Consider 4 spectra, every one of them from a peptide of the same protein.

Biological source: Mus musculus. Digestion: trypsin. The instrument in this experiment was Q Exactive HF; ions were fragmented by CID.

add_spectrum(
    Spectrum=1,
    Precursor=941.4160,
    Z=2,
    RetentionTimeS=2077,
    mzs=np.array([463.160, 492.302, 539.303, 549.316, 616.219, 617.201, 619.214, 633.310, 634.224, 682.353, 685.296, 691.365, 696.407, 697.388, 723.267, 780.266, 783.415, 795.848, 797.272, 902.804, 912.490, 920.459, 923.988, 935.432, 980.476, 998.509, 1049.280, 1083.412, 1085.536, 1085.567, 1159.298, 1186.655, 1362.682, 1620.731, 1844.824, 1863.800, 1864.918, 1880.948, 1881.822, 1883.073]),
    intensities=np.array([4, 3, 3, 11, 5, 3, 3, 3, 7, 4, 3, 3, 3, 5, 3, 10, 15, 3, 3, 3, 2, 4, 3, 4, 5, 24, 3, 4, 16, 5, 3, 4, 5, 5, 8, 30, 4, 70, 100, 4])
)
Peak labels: [(549.32, "y5+"), (783.42, "y7+"), (998.51, "y9+"), (1085.54, "y10+"), (1620.73, "y15+"), (463.16, "b4+"), (634.22, "b6+"), (616.22, "b6-H2O+"), (617.20, "b6-NH3+"), (780.27, "b7-NH3+"), (1881.82, "prec+")]
Interpretation: TC(cam)NSGNYSSQSFGGFLR [very strong]

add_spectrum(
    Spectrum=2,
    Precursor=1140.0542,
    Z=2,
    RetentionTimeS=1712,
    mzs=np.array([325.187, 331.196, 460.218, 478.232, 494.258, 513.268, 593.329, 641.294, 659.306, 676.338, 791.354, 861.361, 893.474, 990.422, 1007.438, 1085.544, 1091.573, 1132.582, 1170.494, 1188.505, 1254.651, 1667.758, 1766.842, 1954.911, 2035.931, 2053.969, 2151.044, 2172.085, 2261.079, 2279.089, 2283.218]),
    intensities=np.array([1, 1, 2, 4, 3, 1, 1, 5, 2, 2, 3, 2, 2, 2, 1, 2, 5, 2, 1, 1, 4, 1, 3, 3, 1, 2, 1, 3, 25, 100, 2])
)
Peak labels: [(331.20, "y3+"), (494.26, "y4+"), (593.33, "y5+"), (893.47, "y8+"), (1091.57, "y10+"), (1254.65, "y11+"), (1766.84, "y15+"), (1954.91, "y17+"), (2053.97, "y18+"), (2151.04, "y19+"), (325.19, "b3+"), (513.27, "b5+"), (676.34, "b6+"), (791.35, "b7+"), (1188.51, "b10+"), (2035.93, "b18+"), (659.31, "b6-NH3+"), (861.36, "b8-NH3+"), (1007.44, "b9-H2O+"), (1170.49, "b10-H2O+"), (2279.09, "prec+")]
Interpretation: QPVSTYN(deam)SFYPTSNVVYSPK [very strong]

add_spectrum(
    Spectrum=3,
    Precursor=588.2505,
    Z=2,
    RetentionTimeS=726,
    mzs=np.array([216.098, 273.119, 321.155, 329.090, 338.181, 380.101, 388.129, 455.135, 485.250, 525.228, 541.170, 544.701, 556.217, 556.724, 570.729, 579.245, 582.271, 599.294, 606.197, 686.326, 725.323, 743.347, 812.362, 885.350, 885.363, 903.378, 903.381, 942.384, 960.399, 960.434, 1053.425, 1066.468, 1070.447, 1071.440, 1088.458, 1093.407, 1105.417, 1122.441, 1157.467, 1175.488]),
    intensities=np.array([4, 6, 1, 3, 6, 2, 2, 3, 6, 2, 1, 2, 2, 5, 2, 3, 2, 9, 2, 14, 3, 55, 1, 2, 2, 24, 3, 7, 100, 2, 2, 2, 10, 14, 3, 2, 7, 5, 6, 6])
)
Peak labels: [(338.18, "y2+"), (485.25, "y3+"), (599.29, "y4+"), (686.33, "y5+"), (743.35, "y6+"), (903.38, "y7+"), (960.40, "y8+"), (1088.46, "y9+"), (216.10, "b2+"), (273.12, "b3+"), (321.16, "y2-NH3+"), (582.27, "y4-NH3+"), (885.36, "y7-H2O+"), (942.38, "y8-H2O+"), (1070.45, "y9-H2O+"), (1071.44, "y9-NH3+"), (579.25, "prec-H2O++"), (1175.49, "prec+")]
Interpretation: SQGC(cam)GSNFYR [very strong]

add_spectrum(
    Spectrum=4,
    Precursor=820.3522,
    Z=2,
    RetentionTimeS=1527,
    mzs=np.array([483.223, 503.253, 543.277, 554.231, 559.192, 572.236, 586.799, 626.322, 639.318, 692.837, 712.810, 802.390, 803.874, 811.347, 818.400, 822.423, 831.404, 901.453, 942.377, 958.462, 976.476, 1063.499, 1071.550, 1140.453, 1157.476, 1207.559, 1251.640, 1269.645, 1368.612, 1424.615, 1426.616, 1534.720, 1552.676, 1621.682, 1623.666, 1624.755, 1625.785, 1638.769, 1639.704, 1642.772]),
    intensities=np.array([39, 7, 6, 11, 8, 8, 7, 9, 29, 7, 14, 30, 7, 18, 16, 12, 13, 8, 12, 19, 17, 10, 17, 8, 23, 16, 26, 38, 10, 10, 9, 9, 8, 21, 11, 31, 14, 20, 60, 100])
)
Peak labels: [(483.22, "y4+"), (639.32, "y5+"), (802.39, "y6+"), (1063.50, "y8+"), (1207.56, "y10+"), (1424.62, "y12+"), (712.81, "y12++"), (1552.68, "y13+"), (1157.48, "b10+"), (559.19, "b6-H2O+"), (1140.45, "b10-NH3+"), (811.35, "prec-H2O++"), (1639.70, "prec+")]
Interpretation: SQGC(cam)GSNFYRPGYF [very strong]

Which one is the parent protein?
Keratin-associated protein 15-1 (Krtap15-1, Q9QZU5).

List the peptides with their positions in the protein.
TCNSGNYSSQSFGGFLR (4-20), QPVSTYNSFYPTSNVVYSPK (21-40), SQGCGSNFYR (114-123), SQGCGSNFYRPGYF (114-127).

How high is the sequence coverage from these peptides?
Coverage: 51 of 150 residues, 34%.